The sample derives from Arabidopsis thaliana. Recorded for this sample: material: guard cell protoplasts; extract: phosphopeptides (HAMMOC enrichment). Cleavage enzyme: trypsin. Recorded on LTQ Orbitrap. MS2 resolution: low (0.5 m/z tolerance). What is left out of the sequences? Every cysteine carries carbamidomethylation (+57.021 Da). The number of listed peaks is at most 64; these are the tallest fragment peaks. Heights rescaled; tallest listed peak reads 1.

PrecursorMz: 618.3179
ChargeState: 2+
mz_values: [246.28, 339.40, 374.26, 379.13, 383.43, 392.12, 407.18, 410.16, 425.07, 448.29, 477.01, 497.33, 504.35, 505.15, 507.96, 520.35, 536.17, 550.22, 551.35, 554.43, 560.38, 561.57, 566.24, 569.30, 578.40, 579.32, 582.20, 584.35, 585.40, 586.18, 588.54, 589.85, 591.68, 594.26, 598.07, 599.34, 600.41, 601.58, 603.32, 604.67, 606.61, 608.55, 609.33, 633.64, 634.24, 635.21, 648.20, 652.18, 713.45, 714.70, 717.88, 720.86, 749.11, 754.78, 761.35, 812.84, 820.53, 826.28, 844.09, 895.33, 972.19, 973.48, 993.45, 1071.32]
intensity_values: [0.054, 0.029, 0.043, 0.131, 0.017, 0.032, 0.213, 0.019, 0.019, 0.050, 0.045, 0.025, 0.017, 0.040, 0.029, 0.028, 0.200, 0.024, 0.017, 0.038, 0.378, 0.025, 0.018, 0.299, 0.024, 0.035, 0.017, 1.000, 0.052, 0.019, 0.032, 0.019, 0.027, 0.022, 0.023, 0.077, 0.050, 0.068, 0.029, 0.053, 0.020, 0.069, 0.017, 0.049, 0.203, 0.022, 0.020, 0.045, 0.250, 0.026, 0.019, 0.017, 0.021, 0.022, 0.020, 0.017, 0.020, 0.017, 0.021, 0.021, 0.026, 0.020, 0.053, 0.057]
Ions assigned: 246.28 (y2 +VK) | 374.26 (y3 +Q) | 584.35 (y5 +PL) | 713.45 (y6 +E) | 993.45 (y8 +S(+79.97)L) | 497.33 (y8++) | 410.16 (b3 +ELS(+79.97)) | 652.18 (b5 +LE) | 448.29 (y8-H3PO4++) | 392.12 (b3-H2O) | 505.15 (b4-H2O) | 634.24 (b5-H2O) | 973.48 (b8-NH3) | 569.30 (precursor-H3PO4++) | 585.40 (y5 isotope) | 635.21 (b5-H2O isotope)
Top hit: ELS(+79.97)LEPLQVK [confident, 99%]
Formula: C52H91N12O20P | Monoisotopic mass: 1234.6210 Da | Explained intensity: 50% | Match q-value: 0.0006 | Measured neutral mass: 1234.621 Da | Stretches of unproven order: E1-L2, P6-L7, V9-K10